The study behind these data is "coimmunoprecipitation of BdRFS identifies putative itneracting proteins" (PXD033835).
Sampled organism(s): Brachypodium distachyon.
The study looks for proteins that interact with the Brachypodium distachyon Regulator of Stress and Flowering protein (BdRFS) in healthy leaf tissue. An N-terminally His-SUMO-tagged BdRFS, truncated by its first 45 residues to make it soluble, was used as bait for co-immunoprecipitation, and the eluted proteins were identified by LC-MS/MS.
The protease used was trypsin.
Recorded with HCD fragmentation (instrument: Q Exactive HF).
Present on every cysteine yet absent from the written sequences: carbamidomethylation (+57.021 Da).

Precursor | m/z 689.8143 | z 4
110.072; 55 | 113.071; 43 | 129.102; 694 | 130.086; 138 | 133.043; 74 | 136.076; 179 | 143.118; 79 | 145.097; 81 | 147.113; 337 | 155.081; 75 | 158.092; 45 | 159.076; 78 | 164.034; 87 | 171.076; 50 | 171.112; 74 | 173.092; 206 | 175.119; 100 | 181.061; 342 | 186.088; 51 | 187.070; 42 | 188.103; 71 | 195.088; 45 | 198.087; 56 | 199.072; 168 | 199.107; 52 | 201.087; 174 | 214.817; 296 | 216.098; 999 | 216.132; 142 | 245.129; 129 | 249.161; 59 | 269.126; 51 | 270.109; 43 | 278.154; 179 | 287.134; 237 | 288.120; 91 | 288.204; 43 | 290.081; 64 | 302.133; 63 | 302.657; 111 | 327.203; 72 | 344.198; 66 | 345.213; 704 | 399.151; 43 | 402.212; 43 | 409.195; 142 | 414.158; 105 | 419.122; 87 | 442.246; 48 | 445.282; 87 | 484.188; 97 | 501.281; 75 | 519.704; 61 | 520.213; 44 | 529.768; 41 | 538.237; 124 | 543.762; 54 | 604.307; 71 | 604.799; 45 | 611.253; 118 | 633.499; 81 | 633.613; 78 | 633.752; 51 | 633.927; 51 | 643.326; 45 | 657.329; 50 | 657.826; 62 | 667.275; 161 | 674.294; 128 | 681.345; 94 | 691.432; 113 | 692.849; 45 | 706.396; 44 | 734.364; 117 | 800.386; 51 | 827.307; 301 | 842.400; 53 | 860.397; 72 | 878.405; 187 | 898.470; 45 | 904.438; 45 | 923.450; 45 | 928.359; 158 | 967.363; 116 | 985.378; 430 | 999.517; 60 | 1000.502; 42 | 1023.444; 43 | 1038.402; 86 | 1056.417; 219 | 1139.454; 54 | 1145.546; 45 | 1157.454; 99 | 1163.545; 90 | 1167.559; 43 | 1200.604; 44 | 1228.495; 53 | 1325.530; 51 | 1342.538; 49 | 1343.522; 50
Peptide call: SQAETGEIKGHYLNATAGTCEEMMK
How sure: near certain, 99%
Modified residues: only the fixed ones | Precursor error: +1.1 ppm | Explained intensity: 59% | Bonds covered: 14 of 24 | Precursor neutral mass: 2755.228 Da | Residues the ladder does not order: S1-Q2, E4-L13
Annotated peaks:
147.113 → y1 +K
278.154 → y2 +M
409.195 → y3 +M
538.237 → y4 +E
667.275 → y5 +E
827.307 → y6 +C
414.158 → y6(2+)
928.359 → y7 +T
985.378 → y8 +G
1056.417 → y9 +A
1157.454 → y10 +T
1228.495 → y11 +A
1342.538 → y12 +N
216.098 → b2 +SQ
287.134 → b3 +A
800.386 → b15(2+)
129.102 → y1-H2O
130.086 → y1-NH3
967.363 → y8-H2O
484.188 → y8-H2O(2+)
1038.402 → y9-H2O
519.704 → y9-H2O(2+)
1139.454 → y10-H2O
1325.530 → y12-NH3
198.087 → b2-H2O
199.072 → b2-NH3
269.126 → b3-H2O
270.109 → b3-NH3
399.151 → b4-NH3
842.400 → b16-NH3(2+)
188.103 → a2
145.097 → internal-AT-CO
155.081 → internal-AT-H2O
158.092 → internal-NA-CO
159.076 → internal-TG
173.092 → internal-AT
186.088 → internal-NA
187.070 → internal-GE
195.088 → internal-GH
201.087 → internal-AE
288.120 → internal-ETG
290.081 → internal-CE
302.133 → internal-AET
419.122 → internal-CEE
110.072 → imm(H)
133.043 → imm(C(cam))
136.076 → imm(Y)